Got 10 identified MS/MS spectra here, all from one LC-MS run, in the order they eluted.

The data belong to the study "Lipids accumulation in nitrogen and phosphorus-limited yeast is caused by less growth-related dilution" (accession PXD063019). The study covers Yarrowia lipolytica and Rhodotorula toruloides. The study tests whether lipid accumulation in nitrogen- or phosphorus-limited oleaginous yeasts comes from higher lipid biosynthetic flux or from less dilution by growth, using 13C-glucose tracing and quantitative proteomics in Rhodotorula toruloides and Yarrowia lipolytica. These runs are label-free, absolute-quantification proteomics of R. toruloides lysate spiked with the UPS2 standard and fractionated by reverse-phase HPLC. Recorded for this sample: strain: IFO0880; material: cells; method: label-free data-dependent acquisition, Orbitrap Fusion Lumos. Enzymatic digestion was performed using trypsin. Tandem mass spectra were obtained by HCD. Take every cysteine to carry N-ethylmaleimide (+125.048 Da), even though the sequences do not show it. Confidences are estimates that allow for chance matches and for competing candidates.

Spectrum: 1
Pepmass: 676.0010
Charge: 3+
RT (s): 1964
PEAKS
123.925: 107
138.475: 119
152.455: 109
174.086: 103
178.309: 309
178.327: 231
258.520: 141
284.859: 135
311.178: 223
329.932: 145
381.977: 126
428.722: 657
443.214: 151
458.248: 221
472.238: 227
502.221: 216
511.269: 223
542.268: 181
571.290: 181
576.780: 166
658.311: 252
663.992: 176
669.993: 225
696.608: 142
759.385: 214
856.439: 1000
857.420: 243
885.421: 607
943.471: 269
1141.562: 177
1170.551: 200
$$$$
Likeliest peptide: APSRPASMSPTSPTFAQHR (0.90)
Error: -1.9 ppm
Intensity explained: 63%
Backbone bonds with an ion: 5 of 18
Neutral mass: 2024.981 Da
Peak labels:
y7²⁺ 428.722
b9²⁺ 443.214
y8²⁺ 472.238
y4 511.269
b11²⁺ 542.268
y10²⁺ 571.290
b12-H2O²⁺ 576.780
p-H2O³⁺ 669.993
y6 759.385
y7 856.439
a9 857.420
b9 885.421
y8 943.471
y10 1141.562
b12 1170.551

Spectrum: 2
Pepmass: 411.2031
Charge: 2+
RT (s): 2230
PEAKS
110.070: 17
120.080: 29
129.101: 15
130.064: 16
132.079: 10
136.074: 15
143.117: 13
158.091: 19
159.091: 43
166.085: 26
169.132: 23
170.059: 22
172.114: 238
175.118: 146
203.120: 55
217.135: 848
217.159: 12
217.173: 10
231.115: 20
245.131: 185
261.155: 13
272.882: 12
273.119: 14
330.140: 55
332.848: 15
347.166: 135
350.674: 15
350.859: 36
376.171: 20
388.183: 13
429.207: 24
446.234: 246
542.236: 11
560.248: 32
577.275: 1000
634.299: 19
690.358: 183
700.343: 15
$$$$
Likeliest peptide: MIMVGDR (0.99)
Error: -2.3 ppm
Intensity explained: 82%
Backbone bonds with an ion: 5 of 6
Neutral mass: 820.392 Da
Peak labels:
y1-NH3 158.091
y1 175.118
int MV-CO 203.120
a2 217.135
int MV 231.115
b2 245.131
y2-NH3 273.119
y3-NH3 330.140
y3 347.166
b3 376.171
y4-NH3 429.207
y4 446.234
y5-NH3 560.248
y5 577.275
y6 690.358

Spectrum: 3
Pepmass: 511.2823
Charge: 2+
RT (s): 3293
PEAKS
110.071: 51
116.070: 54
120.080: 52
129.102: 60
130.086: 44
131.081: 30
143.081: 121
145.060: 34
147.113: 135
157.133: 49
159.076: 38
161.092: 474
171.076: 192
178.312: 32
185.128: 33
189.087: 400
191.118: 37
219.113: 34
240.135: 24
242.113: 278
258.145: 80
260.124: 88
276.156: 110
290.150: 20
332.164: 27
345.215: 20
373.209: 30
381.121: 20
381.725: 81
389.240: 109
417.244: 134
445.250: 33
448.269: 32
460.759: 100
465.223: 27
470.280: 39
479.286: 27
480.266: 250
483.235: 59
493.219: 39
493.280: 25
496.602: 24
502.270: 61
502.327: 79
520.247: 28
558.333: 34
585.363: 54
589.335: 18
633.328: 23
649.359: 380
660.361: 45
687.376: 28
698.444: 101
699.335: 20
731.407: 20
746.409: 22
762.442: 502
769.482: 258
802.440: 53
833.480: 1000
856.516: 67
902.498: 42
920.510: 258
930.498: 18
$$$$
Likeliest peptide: TSALM[+15.9949]ILEK (0.99)
Error: -2.4 ppm
Intensity explained: 81%
Backbone bonds with an ion: 8 of 8
Neutral mass: 1020.550 Da
Peak labels:
y1-H2O 129.102
y1-NH3 130.086
int SA-CO 131.081
y1 147.113
int AL-CO 157.133
int SA 159.076
a2 161.092
b2-H2O 171.076
int AL 185.128
b2 189.087
b3-H2O 242.113
y2-H2O 258.145
b3 260.124
y2 276.156
int ALM[+15.9949] 332.164
a4 345.215
b4 373.209
y6²⁺ 381.725
y3 389.240
y7²⁺ 417.244
int ALM[+15.9949]I 445.250
y8²⁺ 460.759
p-CH4SO²⁺ 479.286
y4 502.327
b5 520.247
y5-CH4SO 585.363
b6 633.328
y5 649.359
y6-CH4SO 698.444
b7 746.409
y6 762.442
y7-CH4SO 769.482
y7 833.480
y8-CH4SO 856.516
y8-H2O 902.498
y8 920.510

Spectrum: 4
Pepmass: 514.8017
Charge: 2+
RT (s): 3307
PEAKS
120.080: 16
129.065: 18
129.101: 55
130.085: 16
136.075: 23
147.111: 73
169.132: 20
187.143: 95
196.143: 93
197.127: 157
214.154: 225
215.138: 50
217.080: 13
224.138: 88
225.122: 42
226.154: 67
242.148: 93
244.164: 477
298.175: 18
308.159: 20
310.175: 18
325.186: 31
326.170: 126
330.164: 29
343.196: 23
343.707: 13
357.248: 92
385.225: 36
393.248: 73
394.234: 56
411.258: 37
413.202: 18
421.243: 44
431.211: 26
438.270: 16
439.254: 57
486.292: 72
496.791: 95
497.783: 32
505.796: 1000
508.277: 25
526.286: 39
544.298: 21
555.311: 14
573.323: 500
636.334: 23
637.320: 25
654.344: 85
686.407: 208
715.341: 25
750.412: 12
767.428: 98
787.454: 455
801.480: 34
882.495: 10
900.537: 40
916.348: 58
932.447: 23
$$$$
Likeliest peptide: QLTLSELPK (0.99)
Error: -2.4 ppm
Intensity explained: 85%
Backbone bonds with an ion: 8 of 8
Neutral mass: 1027.589 Da
Peak labels:
y1-H2O 129.101
y1-NH3 130.085
y1 147.111
int LT-CO 187.143
int LT-H2O 197.127
a2 214.154
int LT 215.138
int SE 217.080
b2-H2O 224.138
b2-NH3 225.122
y2-H2O 226.154
b2 242.148
y2 244.164
b3-H2O 325.186
b3-NH3 326.170
int LSE 330.164
b3 343.196
y6²⁺ 343.707
y3 357.248
y7-H2O²⁺ 385.225
y7²⁺ 394.234
int TLSE 431.211
b4-H2O 438.270
b4-NH3 439.254
y4 486.292
p-H2O²⁺ 505.796
b5-NH3 526.286
y5-H2O 555.311
y5 573.323
b6-H2O 654.344
y6 686.407
b7-H2O 767.428
y7 787.454
b8 882.495
y8 900.537

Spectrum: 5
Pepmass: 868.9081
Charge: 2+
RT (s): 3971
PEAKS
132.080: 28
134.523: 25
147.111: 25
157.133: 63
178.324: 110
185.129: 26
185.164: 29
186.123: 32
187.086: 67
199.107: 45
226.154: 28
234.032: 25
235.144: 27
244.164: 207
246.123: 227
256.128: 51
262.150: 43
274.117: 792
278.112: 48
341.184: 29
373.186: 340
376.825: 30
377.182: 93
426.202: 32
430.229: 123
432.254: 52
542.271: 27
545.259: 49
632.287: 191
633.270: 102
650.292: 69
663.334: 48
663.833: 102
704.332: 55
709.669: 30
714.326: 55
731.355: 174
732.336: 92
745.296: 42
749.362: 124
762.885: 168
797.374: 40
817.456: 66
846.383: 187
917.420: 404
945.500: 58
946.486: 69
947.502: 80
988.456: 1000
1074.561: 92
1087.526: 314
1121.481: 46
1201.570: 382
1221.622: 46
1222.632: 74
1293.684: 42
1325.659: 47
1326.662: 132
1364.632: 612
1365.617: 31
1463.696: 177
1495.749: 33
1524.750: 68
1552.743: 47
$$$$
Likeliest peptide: SWVYNVAADVSDGEPK (0.99)
Error: -2.1 ppm
Intensity explained: 65%
Backbone bonds with an ion: 13 of 15
Neutral mass: 1735.802 Da
Peak labels:
y1 147.111
y2-H2O 226.154
y2 244.164
a2 246.123
b2 274.117
int YN 278.112
b3 373.186
int VYN 377.182
y4 430.229
y5 545.259
y6 632.287
b5-NH3 633.270
b5 650.292
y7-NH3 714.326
y7 731.355
b6-NH3 732.336
b6 749.362
y8 846.383
y9 917.420
y10 988.456
y11 1087.526
y12 1201.570
y14 1463.696

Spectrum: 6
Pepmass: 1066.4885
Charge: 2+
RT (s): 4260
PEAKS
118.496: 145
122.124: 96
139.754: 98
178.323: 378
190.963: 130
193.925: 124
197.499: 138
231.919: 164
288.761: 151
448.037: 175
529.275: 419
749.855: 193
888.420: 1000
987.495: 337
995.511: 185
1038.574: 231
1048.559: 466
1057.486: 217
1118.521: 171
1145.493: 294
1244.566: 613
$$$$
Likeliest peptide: YLELDDAGHMVPFDQPER (0.90)
Error: -2.6 ppm
Intensity explained: 57%
Backbone bonds with an ion: 5 of 17
Neutral mass: 2130.962 Da
Peak labels:
y4 529.275
y13²⁺ 749.855
y7 888.420
y8 987.495
p-H2O²⁺ 1057.486
y9 1118.521
b10 1145.493
b11 1244.566

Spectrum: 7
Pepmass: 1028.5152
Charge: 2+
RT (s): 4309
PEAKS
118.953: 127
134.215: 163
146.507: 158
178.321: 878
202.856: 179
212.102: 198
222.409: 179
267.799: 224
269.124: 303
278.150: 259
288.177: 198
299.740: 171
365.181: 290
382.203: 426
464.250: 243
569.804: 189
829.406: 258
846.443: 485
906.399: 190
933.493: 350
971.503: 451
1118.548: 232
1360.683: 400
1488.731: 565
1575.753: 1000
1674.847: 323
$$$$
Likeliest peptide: NPGLVSGAGNANASPWTLAMK (0.99)
Error: -2.4 ppm
Intensity explained: 69%
Backbone bonds with an ion: 11 of 20
Neutral mass: 2055.016 Da
Peak labels:
b2 212.102
b3 269.124
y2 278.150
b4-NH3 365.181
b4 382.203
b5-NH3 464.250
y17-NH3²⁺ 829.406
y7 846.443
y8 933.493
y20²⁺ 971.503
y10 1118.548
y13 1360.683
y15 1488.731
y16 1575.753
y17 1674.847

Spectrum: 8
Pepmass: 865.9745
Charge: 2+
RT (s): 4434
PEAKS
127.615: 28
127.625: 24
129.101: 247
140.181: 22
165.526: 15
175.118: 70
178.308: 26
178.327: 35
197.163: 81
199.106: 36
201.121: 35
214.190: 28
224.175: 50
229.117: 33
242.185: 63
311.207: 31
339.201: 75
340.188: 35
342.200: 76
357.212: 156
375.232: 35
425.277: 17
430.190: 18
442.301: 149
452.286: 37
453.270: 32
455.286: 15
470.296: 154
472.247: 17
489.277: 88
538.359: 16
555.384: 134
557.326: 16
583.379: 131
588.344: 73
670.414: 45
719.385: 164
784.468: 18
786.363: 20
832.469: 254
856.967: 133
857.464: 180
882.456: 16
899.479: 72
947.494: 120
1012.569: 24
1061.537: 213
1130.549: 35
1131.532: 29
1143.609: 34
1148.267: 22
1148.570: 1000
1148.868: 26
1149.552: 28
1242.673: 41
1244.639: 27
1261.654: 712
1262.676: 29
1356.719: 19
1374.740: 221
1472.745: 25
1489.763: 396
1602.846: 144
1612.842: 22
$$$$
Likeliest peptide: KLDILSNDIMVNSLR (0.99)
Error: -3.0 ppm
Intensity explained: 87%
Backbone bonds with an ion: 13 of 14
Neutral mass: 1729.934 Da
Peak labels:
y1 175.118
int LS 201.121
a2 214.190
b2-H2O 224.175
int LD 229.117
b2 242.185
b3-H2O 339.201
b3-NH3 340.188
int LDI 342.200
b3 357.212
y3 375.232
int LSND 430.190
a4 442.301
b4-H2O 452.286
b4-NH3 453.270
int LDIL 455.286
b4 470.296
y4-NH3 472.247
y4 489.277
a5 555.384
b5 583.379
y5 588.344
b6 670.414
y6 719.385
y7 832.469
p-H2O²⁺ 856.967
p-NH3²⁺ 857.464
b8-NH3 882.456
b8 899.479
y8 947.494
b9 1012.569
y9 1061.537
y10-H2O 1130.549
b10 1143.609
y10 1148.570
b11 1242.673
y11 1261.654
b12 1356.719
y12 1374.740
y13-NH3 1472.745
y13 1489.763
y14 1602.846

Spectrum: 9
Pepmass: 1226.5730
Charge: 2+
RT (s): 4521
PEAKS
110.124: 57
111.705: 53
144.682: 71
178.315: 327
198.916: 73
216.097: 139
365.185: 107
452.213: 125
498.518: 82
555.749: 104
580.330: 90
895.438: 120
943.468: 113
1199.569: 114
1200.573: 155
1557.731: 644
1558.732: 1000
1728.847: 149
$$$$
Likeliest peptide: SQATYSSGLPNFGQAGSAYLSSMK (0.90)
Error: -2.5 ppm
Intensity explained: 65%
Backbone bonds with an ion: 5 of 23
Neutral mass: 2451.131 Da
Peak labels:
b2 216.097
y3 365.185
y4 452.213
y12 1199.569
y12 M+1 1200.573
y15 1557.731
y15 M+1 1558.732

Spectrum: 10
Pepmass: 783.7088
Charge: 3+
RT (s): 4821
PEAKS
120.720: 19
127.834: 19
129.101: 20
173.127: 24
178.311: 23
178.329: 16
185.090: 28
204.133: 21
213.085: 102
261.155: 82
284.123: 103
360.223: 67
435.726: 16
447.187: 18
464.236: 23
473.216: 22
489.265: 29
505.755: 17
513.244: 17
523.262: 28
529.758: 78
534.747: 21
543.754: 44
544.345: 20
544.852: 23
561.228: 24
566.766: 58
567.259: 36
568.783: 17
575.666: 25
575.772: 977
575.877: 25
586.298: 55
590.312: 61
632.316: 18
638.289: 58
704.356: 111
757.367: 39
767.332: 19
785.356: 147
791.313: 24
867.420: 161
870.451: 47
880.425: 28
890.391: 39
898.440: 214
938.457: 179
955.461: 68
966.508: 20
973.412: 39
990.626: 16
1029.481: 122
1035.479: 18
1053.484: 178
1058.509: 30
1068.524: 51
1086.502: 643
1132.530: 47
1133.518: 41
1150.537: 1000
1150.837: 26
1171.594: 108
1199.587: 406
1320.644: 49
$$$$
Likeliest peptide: SANIHDFIMGLPDAYNTEVGGK (0.99)
Error: -2.6 ppm
Intensity explained: 88%
Backbone bonds with an ion: 16 of 21
Neutral mass: 2348.105 Da
Peak labels:
y1-H2O 129.101
int PD-CO 185.090
y2 204.133
int PD 213.085
y3 261.155
int PDA 284.123
y4 360.223
int PDAY 447.187
y5 489.265
int IHDF 513.244
b5 523.262
b10-H2O²⁺ 534.747
b10²⁺ 543.754
int PDAYN 561.228
y11-H2O²⁺ 566.766
y11-NH3²⁺ 567.259
y11²⁺ 575.772
y6 590.312
y12²⁺ 632.316
b6 638.289
y7 704.356
a7 757.367
b7 785.356
y8 867.420
a8 870.451
b8 898.440
y9 938.457
b9 1029.481
y10-H2O 1035.479
y10 1053.484
a10 1058.509
b10 1086.502
y11-H2O 1132.530
y11-NH3 1133.518
y11 1150.537
a11 1171.594
b11 1199.587
y13 1320.644